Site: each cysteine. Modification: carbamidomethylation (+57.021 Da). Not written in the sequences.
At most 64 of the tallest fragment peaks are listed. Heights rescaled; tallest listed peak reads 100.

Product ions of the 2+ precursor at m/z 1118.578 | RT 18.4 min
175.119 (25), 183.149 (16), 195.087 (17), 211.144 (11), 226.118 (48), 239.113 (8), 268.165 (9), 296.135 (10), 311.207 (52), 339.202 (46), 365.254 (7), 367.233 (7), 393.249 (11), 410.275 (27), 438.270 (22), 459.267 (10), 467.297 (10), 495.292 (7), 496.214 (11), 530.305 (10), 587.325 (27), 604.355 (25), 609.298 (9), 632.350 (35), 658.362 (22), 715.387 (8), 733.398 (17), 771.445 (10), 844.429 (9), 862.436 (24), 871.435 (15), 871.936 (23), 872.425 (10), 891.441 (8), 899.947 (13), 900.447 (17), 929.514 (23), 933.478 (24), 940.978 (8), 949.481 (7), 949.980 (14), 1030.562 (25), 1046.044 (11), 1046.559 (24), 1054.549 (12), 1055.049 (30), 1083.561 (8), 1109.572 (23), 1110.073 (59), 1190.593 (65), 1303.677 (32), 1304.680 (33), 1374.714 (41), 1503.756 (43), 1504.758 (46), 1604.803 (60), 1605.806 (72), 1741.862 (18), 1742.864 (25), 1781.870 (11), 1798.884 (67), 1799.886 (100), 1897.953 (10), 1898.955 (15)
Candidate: AGPLVGHTEAICTGTLAGANAVR
How sure: secure, 99%
Modifications: only the fixed ones
Monoisotopic mass: 2235.1430 Da
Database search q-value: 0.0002
Neutral mass: 2235.141 Da
Interpreted peaks: 1799.886: y18+i, 1605.806: y16+i, 1798.884: y18, 1190.593: y12, 1604.803: y16, 1110.073: parent-NH3²⁺, 311.207: a4, 226.118: b3, 339.202: b4, 1504.758: y15+i, 1503.756: y15, 1374.714: y14, 632.350: b7, 1304.680: y13+i, 1303.677: y13, 1055.049: y21²⁺+i, 587.325: y6, 410.275: a5, 175.119: y1, 1030.562: y11, 604.355: a7, 1742.864: y17+i, 933.478: b10, 1046.559: b11, 862.436: b9, 871.936: y17²⁺+i, 929.514: y10, 1109.572: parent-H2O²⁺, 658.362: y7, 438.270: b5, 1741.862: y17, 733.398: b8, 195.087: int(GH), 900.447: y18²⁺+i, 183.149: int(PL-CO), 1898.955: y19+i, 871.435: y17²⁺, 949.980: y19²⁺+i, 899.947: y18²⁺, 1054.549: y21²⁺, 1781.870: y18-NH3, 1046.044: y21-NH3²⁺, 211.144: int(PL), 530.305: y5, 1897.953: y19, 296.135: int(GHT), 771.445: y8, 459.267: y4, 467.297: a6, 844.429: b9-H2O, 268.165: int(GPL), 715.387: b8-H2O, 239.113: int(HT), 495.292: b6, 367.233: int(GPLV), 949.481: y19²⁺

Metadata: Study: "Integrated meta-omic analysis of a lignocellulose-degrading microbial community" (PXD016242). Recorded for this sample: organism: SEM1b microbial consortium (Ruminiclostridium thermocellum, Coprothermobacter proteolyticus, Methanothermobacter thermautotrophicus and others); material: cells from culture; medium: spruce cellulose medium; time: 18 h. Proteolysis was carried out with trypsin. For these measurements the instrument was Q Exactive and fragmentation was done by HCD.